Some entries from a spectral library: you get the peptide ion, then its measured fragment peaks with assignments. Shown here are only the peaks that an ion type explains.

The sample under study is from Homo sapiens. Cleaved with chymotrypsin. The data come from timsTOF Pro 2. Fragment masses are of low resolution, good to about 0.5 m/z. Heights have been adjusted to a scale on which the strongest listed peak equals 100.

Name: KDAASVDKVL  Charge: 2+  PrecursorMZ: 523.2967
productMz 226.15, intensity 9, ion b2-H2O
productMz 244.16, intensity 17, ion b2
productMz 315.20, intensity 12, ion b3
productMz 359.30, intensity 7, ion y3
productMz 368.23, intensity 5, ion b4-H2O
productMz 386.23, intensity 10, ion b4
productMz 455.22, intensity 4, ion b5-H2O
productMz 457.78, intensity 88, ion b9²⁺
productMz 473.27, intensity 8, ion b5
productMz 474.32, intensity 4, ion y4
productMz 514.32, intensity 16, ion prec-H2O²⁺
productMz 544.34, intensity 6, ion a6
productMz 554.32, intensity 9, ion b6-H2O
productMz 572.33, intensity 45, ion b6
productMz 573.33, intensity 17, ion y5
productMz 660.41, intensity 17, ion y6
productMz 661.41, intensity 7, ion y6 iso1
productMz 669.34, intensity 6, ion b7-H2O
productMz 670.32, intensity 15, ion b7-NH3
productMz 687.35, intensity 100, ion b7
productMz 688.35, intensity 35, ion b7 iso1
productMz 731.45, intensity 10, ion y7
productMz 798.40, intensity 6, ion b8-NH3
productMz 802.47, intensity 29, ion y8
productMz 803.47, intensity 8, ion y8 iso1
productMz 815.43, intensity 86, ion b8
productMz 816.43, intensity 43, ion b8 iso1
productMz 914.49, intensity 10, ion b9
productMz 917.50, intensity 44, ion y9
productMz 918.50, intensity 14, ion y9 iso1
Chance of being right: 99%

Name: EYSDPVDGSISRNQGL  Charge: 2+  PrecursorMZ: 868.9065
productMz 380.17, intensity 27, ion b3
productMz 431.25, intensity 34, ion y4
productMz 495.20, intensity 24, ion b4
productMz 587.24, intensity 14, ion y5
productMz 621.85, intensity 90, ion y12²⁺
productMz 673.30, intensity 54, ion b6-H2O
productMz 674.38, intensity 68, ion y6
productMz 675.37, intensity 14, ion y6 iso1
productMz 679.35, intensity 38, ion y13²⁺
productMz 691.35, intensity 20, ion b6
productMz 722.86, intensity 53, ion y14²⁺
productMz 774.86, intensity 30, ion b14²⁺
productMz 778.40, intensity 20, ion a7
productMz 787.46, intensity 16, ion y7
productMz 845.34, intensity 16, ion b8-H2O
productMz 859.91, intensity 100, ion prec-H2O²⁺
productMz 931.49, intensity 64, ion y9
productMz 1242.62, intensity 22, ion y12
productMz 1243.66, intensity 16, ion y12 iso1
Chance of being right: 99%

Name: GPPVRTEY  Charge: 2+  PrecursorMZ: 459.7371
productMz 431.26, intensity 4, ion y7²⁺
productMz 507.33, intensity 1, ion b5
productMz 568.30, intensity 3, ion y4
productMz 667.36, intensity 10, ion y5
productMz 668.36, intensity 2, ion y5 iso1
productMz 737.40, intensity 5, ion b7
productMz 738.40, intensity 1, ion b7 iso1
productMz 746.39, intensity 3, ion y6-H2O
productMz 747.39, intensity 3, ion y6-NH3
productMz 764.40, intensity 100, ion y6
productMz 765.41, intensity 40, ion y6 iso1
Chance of being right: 99%

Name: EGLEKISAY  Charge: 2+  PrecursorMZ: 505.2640
productMz 253.15, intensity 11, ion y2
productMz 300.19, intensity 12, ion b3
productMz 340.19, intensity 8, ion y3
productMz 411.22, intensity 20, ion b4-H2O
productMz 453.26, intensity 7, ion y4
productMz 539.30, intensity 19, ion b5-H2O
productMz 540.31, intensity 20, ion b5-NH3
productMz 557.31, intensity 11, ion b5
productMz 581.35, intensity 84, ion y5
productMz 652.38, intensity 92, ion b6-H2O
productMz 670.39, intensity 15, ion b6
productMz 671.40, intensity 8, ion b6 iso1
productMz 692.38, intensity 17, ion y6-H2O
productMz 710.38, intensity 100, ion y6
productMz 711.40, intensity 35, ion y6 iso1
productMz 739.41, intensity 95, ion b7-H2O
productMz 740.42, intensity 47, ion b7-H2O iso1
productMz 757.42, intensity 26, ion b7
productMz 758.43, intensity 7, ion b7 iso1
productMz 810.44, intensity 70, ion b8-H2O
productMz 823.46, intensity 33, ion y7
productMz 828.45, intensity 24, ion b8
productMz 880.48, intensity 33, ion y8
Chance of being right: 99%